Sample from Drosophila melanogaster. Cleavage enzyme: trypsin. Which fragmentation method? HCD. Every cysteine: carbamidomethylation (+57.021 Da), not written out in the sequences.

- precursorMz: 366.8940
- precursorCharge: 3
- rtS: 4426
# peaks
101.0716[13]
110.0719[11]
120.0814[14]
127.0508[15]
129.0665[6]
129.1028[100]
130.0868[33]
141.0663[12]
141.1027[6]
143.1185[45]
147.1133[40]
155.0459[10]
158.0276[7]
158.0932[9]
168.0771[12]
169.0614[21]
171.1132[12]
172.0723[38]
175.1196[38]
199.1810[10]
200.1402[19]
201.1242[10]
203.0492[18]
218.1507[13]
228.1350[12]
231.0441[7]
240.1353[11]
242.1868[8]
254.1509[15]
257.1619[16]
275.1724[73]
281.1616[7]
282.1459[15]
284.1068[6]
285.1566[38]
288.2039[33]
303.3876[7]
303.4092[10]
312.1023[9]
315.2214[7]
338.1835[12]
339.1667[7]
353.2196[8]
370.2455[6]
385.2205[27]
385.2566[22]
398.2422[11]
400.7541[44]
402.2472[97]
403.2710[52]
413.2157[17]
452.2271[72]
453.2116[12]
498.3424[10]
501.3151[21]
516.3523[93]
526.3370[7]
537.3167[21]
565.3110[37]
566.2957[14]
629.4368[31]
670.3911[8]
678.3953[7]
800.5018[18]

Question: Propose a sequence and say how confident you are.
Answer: QGLGNIIKGAK
Conf.: very high, 99%
Runners-up: none close

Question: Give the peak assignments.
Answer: y1+ (147.1133) | y2+ (218.1507) | y3+ (275.1724) | y4+ (403.2710) | y5+ (516.3523) | y6+ (629.4368) | y6++ (315.2214) | y8+ (800.5018) | y8++ (400.7541) | y1-H2O+ (129.1028) | y1-NH3+ (130.0868) | y2-H2O+ (200.1402) | y2-NH3+ (201.1242) | y3-H2O+ (257.1619) | y4-H2O+ (385.2566) | b2-H2O+ (168.0771) | b2-NH3+ (169.0614) | b3-H2O+ (281.1616) | b3-NH3+ (282.1459) | b4-H2O+ (338.1835) | b4-NH3+ (339.1667) | b5-H2O+ (452.2271) | b5-NH3+ (453.2116) | b6-H2O+ (565.3110) | b6-NH3+ (566.2957) | b7-H2O+ (678.3953) | a1+ (101.0716) | a2+ (158.0932) | internal GA (129.0665) | internal GL-CO (143.1185) | internal GL (171.1132) | internal GN (172.0723) | internal NI (228.1350) | internal IK (242.1868) | internal LGN (285.1566) | internal IKGA (370.2455) | internal LGNI (398.2422)

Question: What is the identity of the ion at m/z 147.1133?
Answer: m/z: 147.1133 | Ion: y1+ | Description: the last residue (K), charge 1+